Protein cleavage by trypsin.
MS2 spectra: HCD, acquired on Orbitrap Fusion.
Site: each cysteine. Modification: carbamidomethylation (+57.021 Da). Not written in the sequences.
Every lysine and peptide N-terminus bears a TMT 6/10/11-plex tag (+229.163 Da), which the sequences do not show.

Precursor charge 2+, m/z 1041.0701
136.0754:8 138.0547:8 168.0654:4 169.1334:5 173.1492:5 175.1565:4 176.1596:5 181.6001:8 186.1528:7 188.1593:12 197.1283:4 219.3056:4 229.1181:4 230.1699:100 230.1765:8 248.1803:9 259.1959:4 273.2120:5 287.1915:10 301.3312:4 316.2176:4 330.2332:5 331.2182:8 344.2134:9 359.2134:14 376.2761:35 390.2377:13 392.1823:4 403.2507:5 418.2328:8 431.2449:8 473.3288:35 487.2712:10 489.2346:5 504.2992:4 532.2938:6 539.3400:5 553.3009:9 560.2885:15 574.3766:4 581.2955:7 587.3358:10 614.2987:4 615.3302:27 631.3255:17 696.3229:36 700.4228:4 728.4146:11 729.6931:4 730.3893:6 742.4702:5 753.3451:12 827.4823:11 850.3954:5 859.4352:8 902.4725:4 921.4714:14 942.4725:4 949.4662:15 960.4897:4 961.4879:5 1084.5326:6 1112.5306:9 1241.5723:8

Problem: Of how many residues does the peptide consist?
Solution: 14 residues in total.

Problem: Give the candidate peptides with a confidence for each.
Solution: NSEAVETLNQLNYK - 0.99

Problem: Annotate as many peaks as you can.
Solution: 136.0754 [imm Y], 230.1699 [whole tag], 316.2176 [a1], 344.2134 [b1], 376.2761 [y1], 403.2507 [a2], 431.2449 [b2], 532.2938 [a3], 539.3400 [y2], 560.2885 [b3], 614.2987 [b4-NH3], 631.3255 [b4], 730.3893 [b5], 859.4352 [b6], 942.4725 [b7-H2O], 960.4897 [b7], 961.4879 [b7 13C]